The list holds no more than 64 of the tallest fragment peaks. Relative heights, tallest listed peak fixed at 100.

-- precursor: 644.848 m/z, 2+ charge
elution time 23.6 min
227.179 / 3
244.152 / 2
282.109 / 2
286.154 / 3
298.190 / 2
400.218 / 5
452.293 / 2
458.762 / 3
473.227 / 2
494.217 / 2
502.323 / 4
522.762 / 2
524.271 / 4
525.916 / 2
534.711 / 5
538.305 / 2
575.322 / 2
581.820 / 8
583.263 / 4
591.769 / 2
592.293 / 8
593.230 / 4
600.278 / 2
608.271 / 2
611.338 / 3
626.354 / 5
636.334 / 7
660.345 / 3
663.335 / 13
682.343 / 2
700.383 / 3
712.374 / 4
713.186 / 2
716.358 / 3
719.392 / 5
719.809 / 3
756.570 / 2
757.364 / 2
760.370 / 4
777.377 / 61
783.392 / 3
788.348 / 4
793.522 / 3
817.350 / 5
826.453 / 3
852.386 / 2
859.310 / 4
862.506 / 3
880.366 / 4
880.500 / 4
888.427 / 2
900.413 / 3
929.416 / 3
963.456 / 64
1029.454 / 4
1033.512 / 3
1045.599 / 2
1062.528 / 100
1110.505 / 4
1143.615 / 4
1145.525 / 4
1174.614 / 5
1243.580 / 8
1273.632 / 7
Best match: LIVWNAQ(deam)TTNK
Conf.: 0.80
Alternative assignments: LIVWNAQTTN(deam)K, 0.15
Assignments under the best match:
- 592.293: y5
- 663.335: y6 +A
- 777.377: y7 +N
- 963.456: y8 +W
- 1062.528: y9 +V
- 227.179: b2 +LI
- 826.453: b7
- 473.227: y8-H2O 2+
- 522.762: y9-H2O 2+
- 636.334: precursor-NH3 2+
- 286.154: internal VW

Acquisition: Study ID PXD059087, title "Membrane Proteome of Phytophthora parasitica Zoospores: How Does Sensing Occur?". The sample material stems from Phytophthora nicotianae. Experimental condition: material: zoospore flagella membrane fraction; time: zoospore stage; medium: V8 liquid medium, then 2% water agar for 7 days, zoospores released in water; extract: membrane-enriched (Mem-PER), SDS-PAGE gel band in-gel tryptic digest. Proteins were proteolysed with trypsin. Data were collected on timsTOF Pro.